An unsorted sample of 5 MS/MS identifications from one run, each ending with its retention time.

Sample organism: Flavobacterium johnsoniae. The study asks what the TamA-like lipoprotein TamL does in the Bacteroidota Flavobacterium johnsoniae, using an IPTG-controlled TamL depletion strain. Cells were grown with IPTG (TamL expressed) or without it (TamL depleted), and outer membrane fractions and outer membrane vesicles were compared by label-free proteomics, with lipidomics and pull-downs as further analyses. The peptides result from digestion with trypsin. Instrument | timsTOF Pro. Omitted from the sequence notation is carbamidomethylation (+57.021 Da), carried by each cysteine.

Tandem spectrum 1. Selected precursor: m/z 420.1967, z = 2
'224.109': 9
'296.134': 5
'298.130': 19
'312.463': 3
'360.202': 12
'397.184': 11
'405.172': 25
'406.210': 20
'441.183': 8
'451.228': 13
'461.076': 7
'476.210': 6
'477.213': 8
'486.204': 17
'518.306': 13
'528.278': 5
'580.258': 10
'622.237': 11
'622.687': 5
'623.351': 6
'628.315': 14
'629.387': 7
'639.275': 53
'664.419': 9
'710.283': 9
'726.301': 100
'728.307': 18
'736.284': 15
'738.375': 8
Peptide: LSYADDR (confident, 99%)
Fragment assignments: y3 = 405.172; y4 = 476.210; y5 = 639.275; y6 = 726.301; y5-NH3 = 622.237
Retention time: 12.2 min

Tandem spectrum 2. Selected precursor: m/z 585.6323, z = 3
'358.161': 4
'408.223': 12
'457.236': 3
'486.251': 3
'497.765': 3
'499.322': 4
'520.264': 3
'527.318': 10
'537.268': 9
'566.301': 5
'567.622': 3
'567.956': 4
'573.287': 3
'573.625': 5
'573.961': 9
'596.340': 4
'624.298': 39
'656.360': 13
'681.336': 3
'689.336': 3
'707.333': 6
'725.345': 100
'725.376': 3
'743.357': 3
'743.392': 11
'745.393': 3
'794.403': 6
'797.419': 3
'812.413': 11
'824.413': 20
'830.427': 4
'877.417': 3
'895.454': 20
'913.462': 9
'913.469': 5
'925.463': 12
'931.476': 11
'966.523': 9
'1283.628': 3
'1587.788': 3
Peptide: GIKDIESSTVTSEFGGK (confident, 99%)
Fragment assignments: y4 = 408.223; y5 = 537.268; y6 = 624.298; y7 = 725.345; y8 = 824.413; y9 = 925.463; b5 = 527.318; b6 = 656.360; b7 = 743.392; b8 = 830.427; b9 = 931.476; b11^2 = 566.301; y7-H2O = 707.333; b7-H2O = 725.376; b8-H2O = 812.413; b9-H2O = 913.462; b9-H2O^2 = 457.236; a5 = 499.322; internal-DIE = 358.161
Retention time: 51.4 min

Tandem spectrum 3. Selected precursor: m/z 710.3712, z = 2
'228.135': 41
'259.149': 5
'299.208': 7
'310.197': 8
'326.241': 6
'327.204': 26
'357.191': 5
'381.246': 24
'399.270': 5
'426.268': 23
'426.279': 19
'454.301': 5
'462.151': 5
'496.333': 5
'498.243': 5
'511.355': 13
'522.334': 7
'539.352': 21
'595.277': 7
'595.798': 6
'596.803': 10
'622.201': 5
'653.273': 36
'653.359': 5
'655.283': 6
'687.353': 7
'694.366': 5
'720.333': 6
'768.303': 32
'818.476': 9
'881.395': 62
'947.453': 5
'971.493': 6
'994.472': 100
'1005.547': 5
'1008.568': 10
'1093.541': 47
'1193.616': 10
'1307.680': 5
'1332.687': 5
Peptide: LNVVILDFDDEK (confident, 99%)
Fragment assignments: y5 = 653.273; y6 = 768.303; y7 = 881.395; y8 = 994.472; y9 = 1093.541; y10^2 = 596.803; b2 = 228.135; b3 = 327.204; b4 = 426.268; b5 = 539.352; b5-NH3 = 522.334; a3 = 299.208; internal-VIL = 326.241
Retention time: 75.4 min

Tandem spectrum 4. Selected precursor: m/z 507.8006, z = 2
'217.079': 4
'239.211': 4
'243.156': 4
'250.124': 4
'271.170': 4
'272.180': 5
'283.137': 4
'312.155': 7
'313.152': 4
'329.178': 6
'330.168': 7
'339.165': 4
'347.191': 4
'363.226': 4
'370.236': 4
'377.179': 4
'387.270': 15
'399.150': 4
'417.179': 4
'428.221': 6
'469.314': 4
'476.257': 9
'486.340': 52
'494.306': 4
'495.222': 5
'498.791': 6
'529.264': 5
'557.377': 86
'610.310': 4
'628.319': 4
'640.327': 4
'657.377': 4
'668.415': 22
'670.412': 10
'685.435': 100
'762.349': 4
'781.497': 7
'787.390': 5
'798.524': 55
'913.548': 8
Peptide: TDLQAVVLR (confident, 99%)
Fragment assignments: y3 = 387.270; y4 = 486.340; y5 = 557.377; y6 = 685.435; y7 = 798.524; y8 = 913.548; b2 = 217.079; b3 = 330.168; b5 = 529.264; b6 = 628.319; y4-NH3 = 469.314; y6-NH3 = 668.415; y7-NH3 = 781.497; b3-H2O = 312.155; b6-H2O = 610.310; precursor-H2O^2 = 498.791
Retention time: 53.2 min

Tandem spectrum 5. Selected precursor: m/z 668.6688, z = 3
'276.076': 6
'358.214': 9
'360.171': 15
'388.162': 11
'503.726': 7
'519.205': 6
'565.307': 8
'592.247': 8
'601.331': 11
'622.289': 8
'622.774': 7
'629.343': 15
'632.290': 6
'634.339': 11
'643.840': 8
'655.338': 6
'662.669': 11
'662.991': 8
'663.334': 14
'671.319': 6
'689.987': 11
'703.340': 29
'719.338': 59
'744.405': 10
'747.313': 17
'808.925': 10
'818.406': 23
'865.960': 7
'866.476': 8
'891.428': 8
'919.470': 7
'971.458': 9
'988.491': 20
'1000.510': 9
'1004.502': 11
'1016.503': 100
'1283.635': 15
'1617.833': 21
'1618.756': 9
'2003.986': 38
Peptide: CNLMLDKIPTVPM[+15.9949]AQEK (confident, 99%)
Fragment assignments: y5 = 622.289; y6 = 719.338; y6^2 = 360.171; y7 = 818.406; y8 = 919.470; y9 = 1016.503; y10^2 = 565.307; y11^2 = 629.343; y14^2 = 808.925; b3 = 388.162; b4 = 519.205; b5 = 632.290; b6 = 747.313; b8 = 988.491; y6-CH4SO = 655.338; b8-NH3 = 971.458; b11-H2O^2 = 634.339; precursor-H2O^3 = 662.669; precursor-NH3^3 = 662.991; precursor = 2003.986; internal-LML = 358.214
Retention time: 66.5 min